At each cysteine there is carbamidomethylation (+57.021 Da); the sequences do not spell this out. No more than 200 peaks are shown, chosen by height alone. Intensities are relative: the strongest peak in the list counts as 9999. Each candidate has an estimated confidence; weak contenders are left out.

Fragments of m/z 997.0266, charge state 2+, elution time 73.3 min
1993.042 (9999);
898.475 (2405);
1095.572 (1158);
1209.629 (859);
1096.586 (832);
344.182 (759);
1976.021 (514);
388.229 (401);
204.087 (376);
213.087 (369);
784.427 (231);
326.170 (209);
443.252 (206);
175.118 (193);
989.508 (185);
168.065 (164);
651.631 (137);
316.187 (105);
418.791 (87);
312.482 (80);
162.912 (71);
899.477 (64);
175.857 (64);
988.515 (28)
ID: [Acetyl]-STLVANRPVDLNGPEAAAR
Probability correct: 90%
Modified residues: acetylation on the N-terminus
Chemical formula: C84H141N27O29
Theoretical neutral mass: 1992.0389 Da
Explained intensity: 87%
Observed mass: 1992.039 Da
Order not shown by the fragments: S1-L3, A5-R7, P8-D10, L11-E15
Fragment assignments: 175.118 is y1+, 213.087 is b2-H2O+, 316.187 is a3+, 326.170 is b3-H2O+, 344.182 is b3+, 388.229 is y4+, 443.252 is b4+, 784.427 is b7+, 898.475 is y9+, 899.477 is y9+ isotope, 988.515 is p-NH3++, 1095.572 is b10+, 1209.629 is y12+, 1993.042 is p+

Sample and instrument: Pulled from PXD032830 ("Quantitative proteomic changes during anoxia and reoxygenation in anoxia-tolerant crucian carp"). The study asks how the proteome of the anoxia-tolerant crucian carp responds to anoxia and reoxygenation. Brain, heart and liver from fish kept in normoxia, five days of anoxia, or five days of anoxia plus one day of reoxygenation (six fish per group) were analysed by label-free proteomics. Sample conditions: organism: Carassius carassius. Digestion enzyme: trypsin. Measurements were performed with Q Exactive as the instrument.